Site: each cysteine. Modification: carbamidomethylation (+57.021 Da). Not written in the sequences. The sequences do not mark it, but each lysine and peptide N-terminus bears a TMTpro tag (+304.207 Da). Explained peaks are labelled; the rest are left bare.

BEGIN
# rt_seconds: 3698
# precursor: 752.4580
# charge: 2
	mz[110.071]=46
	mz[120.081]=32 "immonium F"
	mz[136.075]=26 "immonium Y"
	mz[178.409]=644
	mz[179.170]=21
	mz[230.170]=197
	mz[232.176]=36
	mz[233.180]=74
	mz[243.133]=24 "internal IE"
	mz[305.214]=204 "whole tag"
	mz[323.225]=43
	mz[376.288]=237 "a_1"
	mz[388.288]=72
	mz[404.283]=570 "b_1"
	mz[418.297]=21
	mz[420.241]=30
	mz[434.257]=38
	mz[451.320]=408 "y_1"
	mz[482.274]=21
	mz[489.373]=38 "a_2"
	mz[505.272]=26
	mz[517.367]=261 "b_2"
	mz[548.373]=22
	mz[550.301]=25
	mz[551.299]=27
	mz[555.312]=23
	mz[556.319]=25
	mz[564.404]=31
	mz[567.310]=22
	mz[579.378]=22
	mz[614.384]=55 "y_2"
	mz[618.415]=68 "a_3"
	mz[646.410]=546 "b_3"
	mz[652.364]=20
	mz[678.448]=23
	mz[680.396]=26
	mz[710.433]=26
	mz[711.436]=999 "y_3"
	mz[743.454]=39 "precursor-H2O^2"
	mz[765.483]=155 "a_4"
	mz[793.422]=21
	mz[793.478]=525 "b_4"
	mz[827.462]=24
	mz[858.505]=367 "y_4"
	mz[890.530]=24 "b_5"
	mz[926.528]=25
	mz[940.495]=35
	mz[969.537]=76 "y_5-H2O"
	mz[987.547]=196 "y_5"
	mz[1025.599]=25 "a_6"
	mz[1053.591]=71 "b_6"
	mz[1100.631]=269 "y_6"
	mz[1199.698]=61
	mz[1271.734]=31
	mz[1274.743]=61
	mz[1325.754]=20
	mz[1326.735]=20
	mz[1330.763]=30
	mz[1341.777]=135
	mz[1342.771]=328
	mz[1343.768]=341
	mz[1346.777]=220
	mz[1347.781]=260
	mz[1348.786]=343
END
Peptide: VIEFPYK
Confidence: 0.99
Elemental formula: C61[13C]14H116N10[15N]4O17 | Calculated monoisotopic mass: 1502.8994 Da | Intensity explained: 60% | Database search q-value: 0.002 | Protein match: Integrin alpha-V (ITGAV, P06756) | Residues: 958-964 | Organism: Homo sapiens | Specificity: one end was not made by the enzyme

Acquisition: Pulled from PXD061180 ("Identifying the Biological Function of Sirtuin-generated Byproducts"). The sample comes from Homo sapiens. Sample conditions: strain: HCT116; material: cell lysate; extract: soluble fraction after 48-58 °C heat gradient; multiplexed treatments: water control, O-acetyl-ADP-ribose, ADP-ribose, nicotinamide, NAD, AMP (1 mM each). Digestion: trypsin. Run on Orbitrap Fusion Lumos, fragmented with HCD.